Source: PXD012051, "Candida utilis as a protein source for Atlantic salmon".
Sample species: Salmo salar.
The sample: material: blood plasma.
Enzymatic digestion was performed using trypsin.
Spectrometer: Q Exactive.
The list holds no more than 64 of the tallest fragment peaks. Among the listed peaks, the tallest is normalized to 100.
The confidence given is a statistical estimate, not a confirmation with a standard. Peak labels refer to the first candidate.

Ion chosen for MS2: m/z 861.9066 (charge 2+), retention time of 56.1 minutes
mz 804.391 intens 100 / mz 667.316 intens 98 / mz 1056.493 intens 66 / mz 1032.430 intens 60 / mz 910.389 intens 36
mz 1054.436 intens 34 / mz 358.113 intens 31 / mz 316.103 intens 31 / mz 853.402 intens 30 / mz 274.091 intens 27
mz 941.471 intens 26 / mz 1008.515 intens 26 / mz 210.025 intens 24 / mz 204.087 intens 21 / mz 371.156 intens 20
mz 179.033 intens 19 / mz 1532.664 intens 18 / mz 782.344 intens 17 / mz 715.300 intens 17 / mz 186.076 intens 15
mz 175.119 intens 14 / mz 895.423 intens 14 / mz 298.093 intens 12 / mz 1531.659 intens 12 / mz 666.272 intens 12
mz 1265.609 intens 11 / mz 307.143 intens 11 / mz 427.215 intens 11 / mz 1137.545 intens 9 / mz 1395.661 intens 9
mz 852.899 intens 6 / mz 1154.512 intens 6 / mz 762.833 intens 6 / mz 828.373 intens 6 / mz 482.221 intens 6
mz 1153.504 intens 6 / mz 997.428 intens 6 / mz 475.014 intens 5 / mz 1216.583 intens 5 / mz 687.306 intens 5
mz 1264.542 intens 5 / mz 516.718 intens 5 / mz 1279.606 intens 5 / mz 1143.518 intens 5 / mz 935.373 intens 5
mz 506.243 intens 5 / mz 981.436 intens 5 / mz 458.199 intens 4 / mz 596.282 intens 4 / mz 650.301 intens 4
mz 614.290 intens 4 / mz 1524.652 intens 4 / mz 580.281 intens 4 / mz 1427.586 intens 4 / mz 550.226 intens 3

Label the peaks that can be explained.
175.119: y1, 580.281: y5, 667.316: y6, 782.344: y7, 895.423: y8, 1008.515: y9, 1137.545: y10, 1265.609: y11, 804.391: y14++, 458.199: b4, 715.300: b6, 828.373: b7, 941.471: b8, 1056.493: b9, 1143.518: b10, 650.301: y6-NH3, 1531.659: b14-NH3, 687.306: a6, 852.899: prec-H2O++, 853.402: prec-NH3++, 1532.664: b14-NH3 isotope

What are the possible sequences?
DGREQELIDSYQGGR, 0.99

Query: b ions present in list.
b4, b6, b7, b8, b9 and b10.

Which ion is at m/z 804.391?
The signal at m/z 804.391 corresponds to y14++, namely the last 14 residues (GREQELIDSYQGGR), charge 2+.

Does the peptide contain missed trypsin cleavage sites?
missed=1; after R3.